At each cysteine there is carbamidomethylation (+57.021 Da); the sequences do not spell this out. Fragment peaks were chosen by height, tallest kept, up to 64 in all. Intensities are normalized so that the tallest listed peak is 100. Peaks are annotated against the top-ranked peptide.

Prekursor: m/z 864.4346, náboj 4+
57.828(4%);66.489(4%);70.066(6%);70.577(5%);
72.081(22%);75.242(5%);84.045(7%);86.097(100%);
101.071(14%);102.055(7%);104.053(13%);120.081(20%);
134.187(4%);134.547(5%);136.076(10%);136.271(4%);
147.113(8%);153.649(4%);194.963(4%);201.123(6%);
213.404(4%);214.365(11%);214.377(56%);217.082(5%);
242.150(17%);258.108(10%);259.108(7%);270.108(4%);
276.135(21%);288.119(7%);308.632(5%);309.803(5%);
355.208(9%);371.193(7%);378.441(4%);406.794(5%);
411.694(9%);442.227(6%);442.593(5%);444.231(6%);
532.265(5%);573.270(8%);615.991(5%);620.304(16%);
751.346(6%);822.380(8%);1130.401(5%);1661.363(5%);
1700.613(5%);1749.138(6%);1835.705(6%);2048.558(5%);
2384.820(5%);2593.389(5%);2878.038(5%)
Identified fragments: 147.113 is y1, 355.208 is y3, 276.135 is b2, 620.304 is b6, 751.346 is b7, 822.380 is b8, 201.123 is y2-NH3, 259.108 is b2-NH3, 217.082 is int SE, 242.150 is int LQ, 258.108 is int QE, 270.108 is int EAS-H2O, 288.119 is int EAS, 371.193 is int LQE, 442.227 is int ALQE, 444.231 is int MALQ, 72.081 is imm(V), 84.045 is imm(E-H2O), 86.097 is imm(L/I), 101.071 is imm(Q), 102.055 is imm(E), 104.053 is imm(M), 120.081 is imm(F), 136.076 is imm(Y)
Hits:
1) FQSSAVMALQEASEAYLVSLFEDTNLAAIHAK 60%
Neutral mass: 3453.709 Da

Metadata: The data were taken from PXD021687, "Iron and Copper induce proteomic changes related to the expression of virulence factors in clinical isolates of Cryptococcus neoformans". Biological source: Cryptococcus neoformans VNI. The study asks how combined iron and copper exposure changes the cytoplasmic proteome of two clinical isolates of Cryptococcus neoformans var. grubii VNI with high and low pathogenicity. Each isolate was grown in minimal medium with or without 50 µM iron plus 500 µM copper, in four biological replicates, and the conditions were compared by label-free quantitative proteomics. Digest: trypsin. For these measurements the instrument was Q Exactive HF.